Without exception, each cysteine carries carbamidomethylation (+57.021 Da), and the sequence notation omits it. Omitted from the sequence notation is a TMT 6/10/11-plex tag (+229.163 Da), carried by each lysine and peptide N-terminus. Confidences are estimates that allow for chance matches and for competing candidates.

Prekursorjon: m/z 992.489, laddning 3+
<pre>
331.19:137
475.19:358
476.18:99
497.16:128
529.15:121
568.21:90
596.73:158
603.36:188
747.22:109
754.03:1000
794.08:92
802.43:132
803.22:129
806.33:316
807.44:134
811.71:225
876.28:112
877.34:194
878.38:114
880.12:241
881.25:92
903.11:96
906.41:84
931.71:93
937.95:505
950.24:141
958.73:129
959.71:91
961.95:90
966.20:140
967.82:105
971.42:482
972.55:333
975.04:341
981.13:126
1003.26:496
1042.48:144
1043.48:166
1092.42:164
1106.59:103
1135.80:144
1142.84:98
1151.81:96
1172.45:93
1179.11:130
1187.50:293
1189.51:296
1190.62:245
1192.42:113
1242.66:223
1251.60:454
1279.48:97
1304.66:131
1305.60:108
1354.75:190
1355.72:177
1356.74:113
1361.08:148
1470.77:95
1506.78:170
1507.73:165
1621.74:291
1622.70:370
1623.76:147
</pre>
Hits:
  TPSTMENDSSNLDPSQAPSLAQPLVF (0.90)
Backbone bonds with an ion: 9 of 25; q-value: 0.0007; Protein: Ubiquitin-associated protein 2-like (UBAP2L, Q14157); Neutral mass: 2974.445 Da; Cleavage: one end was not made by the enzyme
Peak identities: 475.19 [y4], 603.36 [y5], 971.42 [y9], 1354.75 [y13], 331.19 [b1], 1192.42 [b9], 1279.48 [b10], 1506.78 [b12], 754.03 [b12^2], 1621.74 [b13], 811.71 [b13^2], 1003.26 [b17^2], 1151.81 [b20^2], 802.43 [b13-H2O^2], 1042.48 [y10 or b18-H2O^2], 476.18 [y4 13C], 972.55 [y9 13C], 1355.72 [y13 13C], 1507.73 [b12 13C]

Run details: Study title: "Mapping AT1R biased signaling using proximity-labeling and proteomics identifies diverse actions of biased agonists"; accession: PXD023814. Species: Homo sapiens. Experimental condition: material: cells (streptavidin-enriched proximity-labeled proteins); genotype: doxycycline-inducible AT1R-APEX overexpression; extract: biotin-streptavidin enrichment; method: TMT multiplexed labeling, Orbitrap. Enzyme: trypsin. Ions fragmented via CID. Expect fragment mass errors of up to 0.5 m/z.